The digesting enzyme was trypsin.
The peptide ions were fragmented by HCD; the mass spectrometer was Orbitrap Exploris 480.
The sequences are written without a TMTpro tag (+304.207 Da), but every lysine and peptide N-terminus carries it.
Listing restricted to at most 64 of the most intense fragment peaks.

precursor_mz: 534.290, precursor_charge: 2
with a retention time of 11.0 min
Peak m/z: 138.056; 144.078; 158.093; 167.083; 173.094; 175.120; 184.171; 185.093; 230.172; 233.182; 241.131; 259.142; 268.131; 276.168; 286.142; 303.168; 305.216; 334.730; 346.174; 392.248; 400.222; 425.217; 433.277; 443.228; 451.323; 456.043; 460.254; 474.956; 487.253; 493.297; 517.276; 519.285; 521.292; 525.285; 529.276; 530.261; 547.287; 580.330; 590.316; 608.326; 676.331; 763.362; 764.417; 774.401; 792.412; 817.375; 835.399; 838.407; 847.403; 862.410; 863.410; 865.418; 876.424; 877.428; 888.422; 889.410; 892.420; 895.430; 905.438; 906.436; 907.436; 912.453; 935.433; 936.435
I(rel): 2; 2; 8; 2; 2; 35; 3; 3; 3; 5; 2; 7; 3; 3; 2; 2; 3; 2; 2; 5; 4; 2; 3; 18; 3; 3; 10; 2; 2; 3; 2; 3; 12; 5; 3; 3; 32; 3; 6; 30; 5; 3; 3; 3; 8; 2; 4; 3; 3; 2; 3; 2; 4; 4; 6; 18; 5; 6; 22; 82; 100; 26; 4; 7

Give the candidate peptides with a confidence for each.
- SESPSTR: fairly high

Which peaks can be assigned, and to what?
175.12 is y1, 547.29 is y5, 608.33 is b3, 443.23 is y4-NH3, 521.29 is b2, 460.25 is y4, 158.09 is y1-NH3, 792.41 is b5, 259.14 is y2-NH3, 590.32 is b3-H2O, 525.29 is parent-H2O 2+, 392.25 is b1, 676.33 is y6, 276.17 is y2, 774.40 is b5-H2O, 580.33 is a3, 530.26 is y5-NH3, 493.30 is a2, 305.22 is cleaved tag, 529.28 is y5-H2O, 268.13 is int(PST-H2O), 764.42 is a5, 346.17 is y3-NH3, 286.14 is int(PST)

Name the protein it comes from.
Scaffold attachment factor B1 (Safb, D3YXK2), residues 296 to 302; it is shared, with other genes numbering 2.